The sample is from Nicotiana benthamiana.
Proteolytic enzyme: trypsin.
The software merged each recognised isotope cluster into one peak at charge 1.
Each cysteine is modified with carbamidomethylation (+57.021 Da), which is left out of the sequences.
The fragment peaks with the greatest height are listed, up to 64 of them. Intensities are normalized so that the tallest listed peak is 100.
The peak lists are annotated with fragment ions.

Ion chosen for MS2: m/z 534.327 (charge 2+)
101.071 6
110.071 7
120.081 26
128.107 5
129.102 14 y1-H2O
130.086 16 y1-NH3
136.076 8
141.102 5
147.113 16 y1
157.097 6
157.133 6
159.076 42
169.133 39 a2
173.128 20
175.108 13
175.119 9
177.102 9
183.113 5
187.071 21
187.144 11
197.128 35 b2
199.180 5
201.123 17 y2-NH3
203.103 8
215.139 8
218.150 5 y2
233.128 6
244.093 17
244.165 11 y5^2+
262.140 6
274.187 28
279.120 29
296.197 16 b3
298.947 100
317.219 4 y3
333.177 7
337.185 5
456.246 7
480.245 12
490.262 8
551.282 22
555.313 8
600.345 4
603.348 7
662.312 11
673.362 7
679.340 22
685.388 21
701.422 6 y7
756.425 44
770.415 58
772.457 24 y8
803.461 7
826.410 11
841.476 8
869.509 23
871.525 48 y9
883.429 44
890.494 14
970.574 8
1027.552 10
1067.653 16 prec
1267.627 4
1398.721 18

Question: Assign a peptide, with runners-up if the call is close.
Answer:
  PVVADVAVVAK (prob. 0.99)

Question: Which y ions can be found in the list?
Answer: y1, y2, y3, y5, y7, y8 and y9.

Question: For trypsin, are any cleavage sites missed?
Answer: None.

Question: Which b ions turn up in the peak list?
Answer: b2 and b3.